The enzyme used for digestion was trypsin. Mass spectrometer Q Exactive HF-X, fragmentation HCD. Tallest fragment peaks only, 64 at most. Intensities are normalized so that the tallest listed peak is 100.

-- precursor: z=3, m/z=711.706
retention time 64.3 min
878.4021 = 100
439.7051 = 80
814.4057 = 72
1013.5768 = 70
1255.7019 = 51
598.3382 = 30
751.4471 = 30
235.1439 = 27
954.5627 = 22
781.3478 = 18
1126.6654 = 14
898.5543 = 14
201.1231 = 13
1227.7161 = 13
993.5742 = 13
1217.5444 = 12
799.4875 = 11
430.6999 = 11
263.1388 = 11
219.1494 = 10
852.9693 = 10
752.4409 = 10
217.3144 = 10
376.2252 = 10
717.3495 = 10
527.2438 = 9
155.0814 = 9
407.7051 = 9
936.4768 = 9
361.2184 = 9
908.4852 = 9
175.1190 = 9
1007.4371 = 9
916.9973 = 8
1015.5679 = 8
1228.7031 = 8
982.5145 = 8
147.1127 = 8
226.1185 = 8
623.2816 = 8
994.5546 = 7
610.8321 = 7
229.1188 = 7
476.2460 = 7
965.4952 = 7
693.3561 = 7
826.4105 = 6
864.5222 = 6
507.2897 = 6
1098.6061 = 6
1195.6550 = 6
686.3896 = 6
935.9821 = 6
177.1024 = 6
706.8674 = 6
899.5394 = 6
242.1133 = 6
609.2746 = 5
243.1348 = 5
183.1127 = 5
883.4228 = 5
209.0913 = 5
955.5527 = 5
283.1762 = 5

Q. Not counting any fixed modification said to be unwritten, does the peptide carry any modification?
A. Modified: yes (oxidation on M15).

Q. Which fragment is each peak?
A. 175.1190 y1 +R, 361.2184 y3 +SV, 476.2460 y4 +D, 623.2816 y5 +M[Oxidation], 781.3478 y7 +GT, 878.4021 y8 +P, 439.7051 y8^2+, 1007.4371 y9 +E, 935.9821 y17^2+, 263.1388 b2 +YV, 799.4875 b7, 898.5543 b8 +V, 1013.5768 b9 +D, 507.2897 b9^2+, 1126.6654 b10 +L, 1255.7019 b11 +E, 717.3495 y7-CH4SO, 814.4057 y8-CH4SO, 407.7051 y8-CH4SO^2+, 430.6999 y8-H2O^2+, 1217.5444 y11-H2O, 609.2746 y11-H2O^2+, 235.1439 a2, 1227.7161 a11, 155.0814 internal-PG, 201.1231 internal-DL-CO, 229.1188 internal-DL, 243.1348 internal-LE, 936.4768 y17^2+ isotope

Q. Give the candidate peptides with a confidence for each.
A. YVPRAVLVDLEPGTM[Oxidation]DSVR (prob. 99%)

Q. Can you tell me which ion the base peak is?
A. m/z 878.4021 corresponds to y8, i.e. the last 8 residues (PGTMDSVR), charge 1+.